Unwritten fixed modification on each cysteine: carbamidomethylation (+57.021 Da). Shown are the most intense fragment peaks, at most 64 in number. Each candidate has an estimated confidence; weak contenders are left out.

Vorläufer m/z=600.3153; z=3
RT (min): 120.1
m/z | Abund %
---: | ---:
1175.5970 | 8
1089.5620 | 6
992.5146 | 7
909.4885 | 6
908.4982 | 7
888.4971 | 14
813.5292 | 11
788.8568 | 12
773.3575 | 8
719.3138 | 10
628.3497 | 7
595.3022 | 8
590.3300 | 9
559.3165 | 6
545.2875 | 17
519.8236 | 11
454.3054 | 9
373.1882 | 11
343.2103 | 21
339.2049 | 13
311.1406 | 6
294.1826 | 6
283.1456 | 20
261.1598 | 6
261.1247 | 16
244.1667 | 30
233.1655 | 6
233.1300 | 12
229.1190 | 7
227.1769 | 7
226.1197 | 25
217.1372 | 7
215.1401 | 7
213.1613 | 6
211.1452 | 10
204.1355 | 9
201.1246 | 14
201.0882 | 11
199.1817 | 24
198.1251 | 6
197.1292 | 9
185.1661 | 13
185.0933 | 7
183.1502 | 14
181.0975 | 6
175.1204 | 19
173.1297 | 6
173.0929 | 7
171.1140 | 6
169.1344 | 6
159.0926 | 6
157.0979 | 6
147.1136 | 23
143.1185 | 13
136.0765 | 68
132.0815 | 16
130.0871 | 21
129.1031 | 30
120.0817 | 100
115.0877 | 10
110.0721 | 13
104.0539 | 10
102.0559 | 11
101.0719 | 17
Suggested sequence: DGIPIQPVFITCDPAR [0.90]
Elemental formula: C80H127N21O24S
Intensity explained: 20%
From protein: Cu-binding protein (SCO1, A0A1D8PTX2)
Organism: Candida albicans
Stretches of unproven order: D1-Q6, P7-I10, T11-D13, P14-A15
Peaks accounted for: 101.0719 [Imm-Q], 120.0817 [Imm-F], 175.1204 [y1], 343.2103 [y3], 719.3138 [y6], 1175.5970 [y10]

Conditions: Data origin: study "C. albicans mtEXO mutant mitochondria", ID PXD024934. Material from Candida albicans was analysed. Recorded for this sample: material: isolated mitochondria; extract: FASP trypsin digest. The proteins underwent trypsin digestion. Fragment spectra were generated by HCD and measured on LTQ Orbitrap Elite.